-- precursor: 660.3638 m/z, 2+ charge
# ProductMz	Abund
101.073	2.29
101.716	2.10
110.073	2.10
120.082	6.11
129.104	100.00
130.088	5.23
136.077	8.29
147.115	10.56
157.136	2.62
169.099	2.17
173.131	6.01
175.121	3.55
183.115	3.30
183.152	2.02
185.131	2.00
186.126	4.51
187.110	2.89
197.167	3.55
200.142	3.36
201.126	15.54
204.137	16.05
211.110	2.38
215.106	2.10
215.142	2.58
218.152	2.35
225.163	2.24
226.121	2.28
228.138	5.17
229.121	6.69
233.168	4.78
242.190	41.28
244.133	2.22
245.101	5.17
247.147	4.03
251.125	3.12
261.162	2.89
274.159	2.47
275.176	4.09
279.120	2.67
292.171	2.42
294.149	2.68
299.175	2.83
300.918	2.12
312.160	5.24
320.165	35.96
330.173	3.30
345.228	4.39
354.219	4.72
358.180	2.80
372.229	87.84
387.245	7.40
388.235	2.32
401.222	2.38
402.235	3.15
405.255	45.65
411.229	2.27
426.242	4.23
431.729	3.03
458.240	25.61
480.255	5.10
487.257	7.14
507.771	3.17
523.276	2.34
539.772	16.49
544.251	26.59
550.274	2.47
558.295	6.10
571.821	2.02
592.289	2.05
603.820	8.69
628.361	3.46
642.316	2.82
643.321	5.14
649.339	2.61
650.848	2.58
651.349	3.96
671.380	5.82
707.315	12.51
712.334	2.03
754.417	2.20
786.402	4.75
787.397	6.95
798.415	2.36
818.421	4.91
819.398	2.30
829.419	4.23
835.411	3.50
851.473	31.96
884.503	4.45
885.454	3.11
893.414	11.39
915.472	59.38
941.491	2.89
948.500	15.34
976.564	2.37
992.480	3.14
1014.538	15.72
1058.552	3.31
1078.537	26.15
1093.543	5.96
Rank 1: IKYPM[Oxidation]LADPAGK [firm]
Calculated mass: 1318.6955 Da
Explained intensity: 70%
Bond coverage: 11 of 11
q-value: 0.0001
Measured neutral mass: 1318.713 Da
Residues whose order the peaks leave open: none
Fragment ions: y1-H2O at 129.104, y1-NH3 at 130.088, imm(Y) at 136.077, y1 at 147.115, int LA-CO at 157.136, int PA at 169.099, int LA at 185.131, y2-H2O at 186.126, y2-NH3 at 187.110, y2 at 204.137, b2-NH3 at 225.163, int PAG at 226.121, b2 at 242.190, y3 at 275.176, int KY at 292.171, y4-H2O at 354.219, y4 at 372.229, b3-H2O at 387.245, b3 at 405.255, y9-CH4SO^2+ at 426.242, y9^2+ at 458.240, y5 at 487.257, y10-CH4SO^2+ at 507.771, b9^2+ at 523.276, y10^2+ at 539.772, int PM[Oxidation]LAD at 544.251, y6 at 558.295, y11-CH4SO^2+ at 571.821, y11^2+ at 603.820, precursor-CH4SO^2+ at 628.361, b5 at 649.339, y7 at 671.380, y8-CH4SO at 754.417, y8 at 818.421, y9-CH4SO at 851.473, b8-CH4SO at 884.503, y9 at 915.472, b8 at 948.500, y10-CH4SO at 1014.538, y10 at 1078.537
Further peaks fit a co-eluting peptide: EVTVDEVNAAM[Oxidation]K [z=2] - b2 at 229.121, y2 at 294.149, b3 at 330.173, y5 at 550.274, y8 at 893.414, y9 at 992.480

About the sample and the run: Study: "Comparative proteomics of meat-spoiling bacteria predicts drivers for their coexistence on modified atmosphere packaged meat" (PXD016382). Recorded for this sample: material: bacterial cells; medium: meat simulation medium; time: exponential growth phase. Proteins were cut into peptides with trypsin. Mass spectrometer Q Exactive HF-X, fragmentation HCD.